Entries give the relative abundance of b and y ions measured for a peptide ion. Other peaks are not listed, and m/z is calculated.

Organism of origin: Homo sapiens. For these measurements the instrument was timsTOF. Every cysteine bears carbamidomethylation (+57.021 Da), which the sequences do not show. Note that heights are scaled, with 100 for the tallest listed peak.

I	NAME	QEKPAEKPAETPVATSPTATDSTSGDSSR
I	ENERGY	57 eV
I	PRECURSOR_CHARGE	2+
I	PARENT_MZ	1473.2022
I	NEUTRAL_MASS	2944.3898
    Peak m/z       Height   annotation
======================================
     349.183          100           y3
     464.210           76           y4
     683.336           42           b6
     796.343           60           y8
     811.431           87           b7
    1281.555           63          y13

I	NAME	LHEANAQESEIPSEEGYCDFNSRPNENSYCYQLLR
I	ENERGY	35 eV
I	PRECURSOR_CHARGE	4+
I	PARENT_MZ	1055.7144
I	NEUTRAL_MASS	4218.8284
    Peak m/z       Height   annotation
======================================
     555.247           84        b10++
     611.789           48        b11++
     861.384          100        b16++
    1088.497           56        y17++
    1109.486           61          b10
    1168.513           82        y18++
    1222.570           40          b11
    1499.640            6        y24++

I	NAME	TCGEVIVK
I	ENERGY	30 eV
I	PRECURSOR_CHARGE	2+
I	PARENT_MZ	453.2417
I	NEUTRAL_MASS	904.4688
    Peak m/z       Height   annotation
======================================
     262.086          100           b2
     319.107           41           b3
     359.265           63           y3
     458.334           98           y4
     644.398          100           y6
     804.428           78           y7

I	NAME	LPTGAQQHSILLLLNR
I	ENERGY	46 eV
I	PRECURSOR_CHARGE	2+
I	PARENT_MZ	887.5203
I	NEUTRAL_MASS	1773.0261
    Peak m/z       Height   annotation
======================================
     289.162           65           y2
     402.246           66           y3
     515.330           22           y4
     568.309           38           b6
     628.414          100           y5
     696.367           50           b7
     741.498           44           y6
     833.426           57           b8
     854.582           34           y7
     920.458           57           b9
     941.614           66           y8
    1033.542           47          b10
    1078.673            7           y9
    1206.732           66          y10
    1462.849           50          y13

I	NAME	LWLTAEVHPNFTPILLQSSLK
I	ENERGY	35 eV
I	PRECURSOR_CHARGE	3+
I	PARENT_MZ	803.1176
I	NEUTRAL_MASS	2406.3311
    Peak m/z       Height   annotation
======================================
     300.171           93           b2
     413.255           43           b3
     514.302           60           b4
     562.320           42           y5
     675.404           37           y6
     705.364           50        b12++
     797.951           67        y14++
     998.049           50        y18++
     998.624           21           y9
    1054.591          100        y19++
    1099.672            7          y10
    1147.631           88        y20++

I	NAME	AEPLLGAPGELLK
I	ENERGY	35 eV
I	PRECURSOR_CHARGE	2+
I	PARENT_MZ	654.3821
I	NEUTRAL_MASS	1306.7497
    Peak m/z       Height   annotation
======================================
     298.140           24           b3
     373.281           30           y3
     411.224           33           b4
     502.324           26           y4
     524.308           30           b5
     559.345           36           y5
     581.329           40           b6
     652.366           24           b7
     656.398           35           y6
     727.435           22           y7
     784.456           54           y8
     897.540          100           y9
    1010.624            9          y10
    1107.677            9          y11

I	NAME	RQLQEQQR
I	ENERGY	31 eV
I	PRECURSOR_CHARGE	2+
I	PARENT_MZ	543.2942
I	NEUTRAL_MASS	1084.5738
    Peak m/z       Height   annotation
======================================
     398.251           47           b3
     526.310           48           b4
     560.279           76           y4
     655.352          100           b5
     688.337           55           y5
     783.411           16           b6
     801.421           83           y6
     911.469           60           b7
     929.480           33           y7

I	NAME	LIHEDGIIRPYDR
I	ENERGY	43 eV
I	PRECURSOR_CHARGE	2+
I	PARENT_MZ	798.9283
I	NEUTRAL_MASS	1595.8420
    Peak m/z       Height   annotation
======================================
     364.234           74           b3
     550.262           99           y4
     608.304          100           b5
     778.409           51           b7
     989.553           30           y8

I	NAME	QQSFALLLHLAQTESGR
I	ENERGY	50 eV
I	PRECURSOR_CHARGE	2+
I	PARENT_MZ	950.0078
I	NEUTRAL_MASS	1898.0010
    Peak m/z       Height   annotation
======================================
     257.124           35           b2
     491.225           61           b4
     549.263           41           y5
     562.262           42           b5
     675.346           38           b6
     677.321           20           y6
     748.358          100           y7
     788.430           38           b7
     861.442           51           y8
     998.501           30           y9
    1111.585            6          y10
    1224.670           25          y11